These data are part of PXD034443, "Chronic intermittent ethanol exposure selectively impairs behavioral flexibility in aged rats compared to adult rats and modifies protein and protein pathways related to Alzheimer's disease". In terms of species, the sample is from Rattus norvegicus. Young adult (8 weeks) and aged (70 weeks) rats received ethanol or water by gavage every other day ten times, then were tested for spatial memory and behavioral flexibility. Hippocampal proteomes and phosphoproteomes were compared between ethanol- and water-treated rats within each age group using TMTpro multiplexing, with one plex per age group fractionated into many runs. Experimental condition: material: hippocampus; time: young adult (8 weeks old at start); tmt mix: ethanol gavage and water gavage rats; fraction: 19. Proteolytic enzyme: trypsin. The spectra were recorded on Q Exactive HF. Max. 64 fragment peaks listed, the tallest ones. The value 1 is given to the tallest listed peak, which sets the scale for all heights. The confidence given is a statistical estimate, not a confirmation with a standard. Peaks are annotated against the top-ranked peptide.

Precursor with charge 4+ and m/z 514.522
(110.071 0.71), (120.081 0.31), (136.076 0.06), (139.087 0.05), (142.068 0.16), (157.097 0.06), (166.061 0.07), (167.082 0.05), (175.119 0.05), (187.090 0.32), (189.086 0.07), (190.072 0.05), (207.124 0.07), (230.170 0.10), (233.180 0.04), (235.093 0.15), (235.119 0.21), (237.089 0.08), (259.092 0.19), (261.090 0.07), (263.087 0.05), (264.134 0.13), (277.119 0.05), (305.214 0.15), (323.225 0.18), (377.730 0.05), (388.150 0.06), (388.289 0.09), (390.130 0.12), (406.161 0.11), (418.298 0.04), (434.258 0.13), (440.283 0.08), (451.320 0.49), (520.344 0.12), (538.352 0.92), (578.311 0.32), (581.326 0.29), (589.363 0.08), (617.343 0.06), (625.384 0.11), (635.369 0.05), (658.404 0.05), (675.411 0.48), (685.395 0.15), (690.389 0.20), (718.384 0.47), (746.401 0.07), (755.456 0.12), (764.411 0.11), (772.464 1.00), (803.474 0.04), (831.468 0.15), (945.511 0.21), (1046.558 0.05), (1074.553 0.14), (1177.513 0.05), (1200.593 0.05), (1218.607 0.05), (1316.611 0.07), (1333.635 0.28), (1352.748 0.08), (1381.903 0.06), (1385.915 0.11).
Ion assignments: y1 451.320; y2 538.352; y3 625.384; b1 434.258; b2 581.326; b3 718.384; b4 831.468; b5 945.511; b6 1074.553; b8 1218.607; b9 1333.635; y2-H2O 520.344; b8-H2O 1200.593; b9-NH3 1316.611; a3 690.389; a4 803.474; a6 1046.558; imm. H 110.071; imm. F 120.081; tag ion 305.214
Candidate peptides:
  [+304.2071]-EFHLNESGDPSSK[+304.2071] (99%)
Backbone bonds with an ion: 11 of 12
Stretches of unproven order: S7-G8